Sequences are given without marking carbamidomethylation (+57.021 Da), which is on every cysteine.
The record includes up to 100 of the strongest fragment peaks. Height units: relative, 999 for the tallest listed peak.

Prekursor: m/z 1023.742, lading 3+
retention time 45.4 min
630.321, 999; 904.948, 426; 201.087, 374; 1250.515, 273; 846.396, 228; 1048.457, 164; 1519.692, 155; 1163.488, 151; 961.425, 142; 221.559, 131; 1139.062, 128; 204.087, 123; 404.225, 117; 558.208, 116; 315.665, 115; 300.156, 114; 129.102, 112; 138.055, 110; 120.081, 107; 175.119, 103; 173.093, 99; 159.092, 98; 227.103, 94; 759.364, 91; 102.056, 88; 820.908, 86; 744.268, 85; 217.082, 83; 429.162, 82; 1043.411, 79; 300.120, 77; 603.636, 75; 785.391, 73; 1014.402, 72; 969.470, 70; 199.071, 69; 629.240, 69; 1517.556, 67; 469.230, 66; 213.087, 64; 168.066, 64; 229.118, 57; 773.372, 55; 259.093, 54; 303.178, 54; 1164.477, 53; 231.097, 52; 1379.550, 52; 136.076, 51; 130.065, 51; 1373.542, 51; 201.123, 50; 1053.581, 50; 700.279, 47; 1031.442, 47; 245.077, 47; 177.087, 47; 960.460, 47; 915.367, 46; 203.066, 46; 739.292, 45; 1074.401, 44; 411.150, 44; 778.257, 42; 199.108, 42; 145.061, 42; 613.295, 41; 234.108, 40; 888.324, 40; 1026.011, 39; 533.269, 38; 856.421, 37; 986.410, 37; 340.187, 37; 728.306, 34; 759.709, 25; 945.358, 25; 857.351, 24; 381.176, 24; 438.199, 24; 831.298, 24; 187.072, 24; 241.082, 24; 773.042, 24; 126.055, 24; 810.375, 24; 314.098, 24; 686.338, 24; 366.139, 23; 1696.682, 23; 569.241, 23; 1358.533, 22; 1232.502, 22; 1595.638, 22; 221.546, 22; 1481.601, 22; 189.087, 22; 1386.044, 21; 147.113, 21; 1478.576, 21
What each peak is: y1 = 175.119, y2 = 303.178, y3 = 404.225, y4 = 533.269, y5 = 630.321, y5(2+) = 315.665, y6 = 759.364, y7 = 846.396, y8 = 961.425, y9 = 1048.457, y10 = 1163.488, y11 = 1250.515, y12 = 1379.550, y14 = 1595.638, y15 = 1696.682, b2 = 201.087, b3 = 300.156, b7 = 728.306, b8 = 857.351, b10 = 1043.411, b13 = 1373.542, y5-NH3 = 613.295, y11-H2O = 1232.502, a2 = 173.093, int. SG = 145.061, int. EG = 187.072, int. SE-CO = 189.087, int. SE-H2O = 199.071, int. EP-CO = 199.108, int. EV-CO = 201.123, int. DS = 203.066, int. PD = 213.087, int. SE = 217.082, int. EP = 227.103, int. EV = 229.118, int. TE = 231.097, int. EE-H2O = 241.082, int. EE = 259.093, int. PDS = 300.120, int. PDSE = 429.162, int. PDSEE = 558.208, immonium E = 102.056, immonium W = 159.092
ID: AEVPDSEEGESGWTDTESDSDSEPETQR [99%]
PTMs: none | Calculated mass: 3068.2127 Da | Cleavages seen: 19 of 27 | Protein's organism: Homo sapiens | Precursor neutral mass: 3068.204 Da | Order taken from the database: A1-E2, P4-E7, G9-E10, S11-W13, D15-T16

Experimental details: Sample: Homo sapiens. Experimental condition: material: bladder tissue; method: LC-MS/MS, Q Exactive HF. Peptides were fragmented with HCD.